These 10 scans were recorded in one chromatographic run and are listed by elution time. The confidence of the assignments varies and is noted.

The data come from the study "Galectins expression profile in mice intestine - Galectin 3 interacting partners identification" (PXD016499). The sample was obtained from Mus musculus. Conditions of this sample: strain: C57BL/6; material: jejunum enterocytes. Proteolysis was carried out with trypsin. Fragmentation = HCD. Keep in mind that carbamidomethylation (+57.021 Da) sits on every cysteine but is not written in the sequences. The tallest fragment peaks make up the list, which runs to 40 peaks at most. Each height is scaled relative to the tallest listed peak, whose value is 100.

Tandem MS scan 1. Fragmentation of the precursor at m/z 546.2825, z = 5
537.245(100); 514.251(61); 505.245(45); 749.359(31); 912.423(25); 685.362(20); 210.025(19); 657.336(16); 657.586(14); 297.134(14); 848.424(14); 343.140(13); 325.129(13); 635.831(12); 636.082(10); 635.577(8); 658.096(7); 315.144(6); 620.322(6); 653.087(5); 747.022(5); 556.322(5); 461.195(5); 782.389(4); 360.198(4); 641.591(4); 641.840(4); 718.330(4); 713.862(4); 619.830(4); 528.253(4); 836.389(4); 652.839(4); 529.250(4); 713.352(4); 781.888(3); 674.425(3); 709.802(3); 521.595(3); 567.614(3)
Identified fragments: 674.425 = y6; 713.352 = y12²⁺; 781.888 = y13²⁺; 521.595 = y13³⁺; 782.389 = y13²⁺ M+1
Candidate peptides:
#1 TSNRPLM[Oxidation]VIHHLDECPHSQALKK	low

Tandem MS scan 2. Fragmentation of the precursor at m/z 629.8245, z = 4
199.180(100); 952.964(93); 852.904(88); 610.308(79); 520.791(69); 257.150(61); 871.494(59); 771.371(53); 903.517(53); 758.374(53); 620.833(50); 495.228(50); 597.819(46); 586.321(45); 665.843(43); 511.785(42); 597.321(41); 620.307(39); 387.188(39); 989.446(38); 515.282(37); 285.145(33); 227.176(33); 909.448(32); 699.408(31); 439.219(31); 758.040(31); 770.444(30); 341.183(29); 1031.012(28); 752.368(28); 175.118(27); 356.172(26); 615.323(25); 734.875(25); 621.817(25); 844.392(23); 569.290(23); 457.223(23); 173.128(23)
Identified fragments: 620.307 = y10²⁺; 771.371 = y13²⁺; 852.904 = y14²⁺; 909.448 = y15²⁺; 952.964 = y16²⁺; 1031.012 = y18²⁺; 227.176 = b2; 699.408 = b7; 844.392 = y14-NH3²⁺; 199.180 = a2
Candidate peptides:
#1 LLQTGVSLYNTSHGFHEEEVKK	high

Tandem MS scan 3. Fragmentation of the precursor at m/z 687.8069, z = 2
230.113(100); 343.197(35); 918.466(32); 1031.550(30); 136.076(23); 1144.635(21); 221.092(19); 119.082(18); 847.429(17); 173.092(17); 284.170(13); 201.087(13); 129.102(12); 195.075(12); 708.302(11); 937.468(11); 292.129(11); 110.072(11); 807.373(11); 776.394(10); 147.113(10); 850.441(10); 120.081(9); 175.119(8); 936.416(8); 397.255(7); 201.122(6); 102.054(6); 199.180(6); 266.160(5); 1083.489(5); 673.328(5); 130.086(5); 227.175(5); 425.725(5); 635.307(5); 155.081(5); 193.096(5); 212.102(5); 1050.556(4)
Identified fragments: 147.113 = y1; 708.302 = y6; 807.373 = y7; 936.416 = y8; 1083.489 = y9; 221.092 = b2; 292.129 = b3; 129.102 = y1-H2O; 130.086 = y1-NH3; 193.096 = a2; 102.054 = imm. E; 120.081 = imm. F; 136.076 = imm. Y
Candidate peptides:
#1 YGAFEVSEDTEK	very high

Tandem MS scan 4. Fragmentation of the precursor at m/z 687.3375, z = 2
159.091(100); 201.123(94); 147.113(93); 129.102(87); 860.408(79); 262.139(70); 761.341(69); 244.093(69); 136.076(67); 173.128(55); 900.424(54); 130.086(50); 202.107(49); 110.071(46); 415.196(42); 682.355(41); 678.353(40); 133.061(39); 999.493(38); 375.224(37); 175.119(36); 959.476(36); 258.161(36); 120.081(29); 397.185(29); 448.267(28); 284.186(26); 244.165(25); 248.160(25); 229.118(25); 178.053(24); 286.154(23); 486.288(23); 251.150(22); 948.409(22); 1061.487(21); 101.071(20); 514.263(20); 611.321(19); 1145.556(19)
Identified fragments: 147.113 = y1; 761.341 = y7; 860.408 = y8; 959.476 = y9; 1145.556 = y10; 229.118 = b2; 415.196 = b3; 514.263 = b4; 129.102 = y1-H2O; 130.086 = y1-NH3; 397.185 = b3-H2O; 201.123 = a2; 101.071 = imm. Q; 159.091 = imm. W
Candidate peptides:
#1 EVWVVGEQGENK	high

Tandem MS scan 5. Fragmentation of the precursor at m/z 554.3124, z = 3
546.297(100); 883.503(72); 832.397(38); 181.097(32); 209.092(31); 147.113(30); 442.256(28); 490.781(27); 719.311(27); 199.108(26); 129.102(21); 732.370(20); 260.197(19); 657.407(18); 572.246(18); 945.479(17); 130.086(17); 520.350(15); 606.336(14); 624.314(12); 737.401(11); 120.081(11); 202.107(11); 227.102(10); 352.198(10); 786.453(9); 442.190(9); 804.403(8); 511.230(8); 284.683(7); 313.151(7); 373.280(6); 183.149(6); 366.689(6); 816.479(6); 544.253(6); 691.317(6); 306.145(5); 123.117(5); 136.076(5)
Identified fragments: 147.113 = y1; 732.370 = y6; 366.689 = y6²⁺; 606.336 = b5; 352.198 = b6²⁺; 816.479 = b7; 129.102 = y1-H2O; 130.086 = y1-NH3
Candidate peptides:
#1 LQHINPLLPTCLNK	high

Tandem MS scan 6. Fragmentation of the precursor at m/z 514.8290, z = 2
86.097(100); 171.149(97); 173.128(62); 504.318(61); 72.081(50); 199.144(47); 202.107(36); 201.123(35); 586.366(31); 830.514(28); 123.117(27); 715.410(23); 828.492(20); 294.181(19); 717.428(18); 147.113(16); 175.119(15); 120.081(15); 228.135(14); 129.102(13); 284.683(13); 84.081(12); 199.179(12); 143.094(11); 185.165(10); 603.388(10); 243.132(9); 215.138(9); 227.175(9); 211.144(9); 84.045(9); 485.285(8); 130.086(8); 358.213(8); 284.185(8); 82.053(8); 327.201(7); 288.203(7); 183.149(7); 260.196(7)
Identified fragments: 147.113 = y1; 294.181 = y2; 504.318 = y4; 603.388 = y5; 717.428 = y6; 830.514 = y7; 199.144 = b2; 129.102 = y1-H2O; 130.086 = y1-NH3; 171.149 = a2; 183.149 = int. PI-CO; 211.144 = int. PI; 228.135 = int. IN; 327.201 = int. VIN; 358.213 = int. PIF; 72.081 = imm. V; 84.081 = imm. K-NH3; 86.097 = imm. L/I; 120.081 = imm. F
Candidate peptides:
#1 VVINVPIFK	very high

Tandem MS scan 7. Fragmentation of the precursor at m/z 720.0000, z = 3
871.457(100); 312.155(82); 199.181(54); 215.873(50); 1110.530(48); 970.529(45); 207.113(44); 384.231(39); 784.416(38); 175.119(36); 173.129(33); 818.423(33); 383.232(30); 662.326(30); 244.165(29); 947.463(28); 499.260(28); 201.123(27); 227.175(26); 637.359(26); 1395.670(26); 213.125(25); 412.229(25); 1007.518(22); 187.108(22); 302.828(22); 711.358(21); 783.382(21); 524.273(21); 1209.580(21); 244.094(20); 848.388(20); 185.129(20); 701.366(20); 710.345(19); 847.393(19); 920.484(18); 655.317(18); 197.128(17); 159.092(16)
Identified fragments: 524.273 = y4; 637.359 = y5; 784.416 = y6; 871.457 = y7; 970.529 = y8; 201.123 = b2; 312.155 = b3-NH3; 173.129 = a2; 244.094 = int. DGA
Candidate peptides:
#1 TVQEADEDGDGAVSFLEFTK	high

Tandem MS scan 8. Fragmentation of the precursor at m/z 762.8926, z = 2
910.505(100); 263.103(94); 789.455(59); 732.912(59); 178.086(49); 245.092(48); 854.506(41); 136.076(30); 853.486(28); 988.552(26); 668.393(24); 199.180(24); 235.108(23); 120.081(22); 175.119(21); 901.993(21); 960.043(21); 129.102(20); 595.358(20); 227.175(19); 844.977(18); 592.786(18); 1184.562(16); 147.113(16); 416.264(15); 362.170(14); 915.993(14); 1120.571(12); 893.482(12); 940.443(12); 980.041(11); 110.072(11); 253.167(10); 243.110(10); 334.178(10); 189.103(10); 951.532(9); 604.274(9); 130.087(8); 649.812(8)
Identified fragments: 147.113 = y1; 940.443 = y8; 1184.562 = y10; 592.786 = y10²⁺; 649.812 = y11²⁺; 227.175 = b2; 129.102 = y1-H2O; 130.087 = y1-NH3; 1120.571 = y10-CH4SO; 199.180 = a2; 120.081 = imm. F
Candidate peptides:
#1 ILNPFFM[Oxidation]EIAADK	high

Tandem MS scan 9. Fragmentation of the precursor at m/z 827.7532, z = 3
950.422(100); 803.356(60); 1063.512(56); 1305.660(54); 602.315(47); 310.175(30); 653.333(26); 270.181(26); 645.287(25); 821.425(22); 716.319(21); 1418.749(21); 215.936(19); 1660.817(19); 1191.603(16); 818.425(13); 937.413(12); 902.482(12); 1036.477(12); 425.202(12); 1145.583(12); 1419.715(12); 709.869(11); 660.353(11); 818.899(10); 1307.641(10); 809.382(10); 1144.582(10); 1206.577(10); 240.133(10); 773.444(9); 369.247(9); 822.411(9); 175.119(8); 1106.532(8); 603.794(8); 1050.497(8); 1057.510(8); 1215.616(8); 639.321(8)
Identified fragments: 310.175 = y2; 425.202 = y3; 645.287 = y5; 716.319 = y6; 803.356 = y7; 950.422 = y8; 1063.512 = y9; 1660.817 = y15; 1106.532 = y19²⁺; 270.181 = b3; 369.247 = b4; 821.425 = b7; 1191.603 = b11; 1305.660 = b12; 653.333 = b12²⁺; 1418.749 = b13; 709.869 = b13²⁺; 822.411 = y15-NH3²⁺
Candidate peptides:
#1 VGLVEWHPTTANILFSAGYDYK	very high

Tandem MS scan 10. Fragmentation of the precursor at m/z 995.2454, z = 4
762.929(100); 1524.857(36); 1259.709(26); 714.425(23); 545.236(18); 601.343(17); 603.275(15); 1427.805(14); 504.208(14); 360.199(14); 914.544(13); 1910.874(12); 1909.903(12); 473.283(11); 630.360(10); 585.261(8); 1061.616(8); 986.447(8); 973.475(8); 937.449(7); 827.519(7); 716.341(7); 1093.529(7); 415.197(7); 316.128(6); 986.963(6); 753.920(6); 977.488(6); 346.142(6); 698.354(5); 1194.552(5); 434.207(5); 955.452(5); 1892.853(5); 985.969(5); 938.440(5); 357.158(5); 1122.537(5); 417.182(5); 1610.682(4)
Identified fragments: 360.199 = y3; 473.283 = y4; 601.343 = y5; 714.425 = y6; 827.519 = y7; 914.544 = y8; 1061.616 = y9; 1259.709 = y11; 630.360 = y11²⁺; 1427.805 = y13; 1524.857 = y14; 762.929 = y14²⁺; 504.208 = b4; 603.275 = b5; 973.475 = b8; 1909.903 = b16; 955.452 = b16²⁺; 753.920 = y14-H2O²⁺; 357.158 = b3-H2O; 585.261 = b5-H2O; 698.354 = b6-H2O; 1892.853 = b16-NH3; 316.128 = int. WE; 346.142 = int. TPM[Oxidation]; 415.197 = int. WEV; 417.182 = int. PM[Oxidation]TA
Candidate peptides:
#1 STWEVIQESEDFKQTTPM[Oxidation]TAQPPAPTFSLLQIGQR	high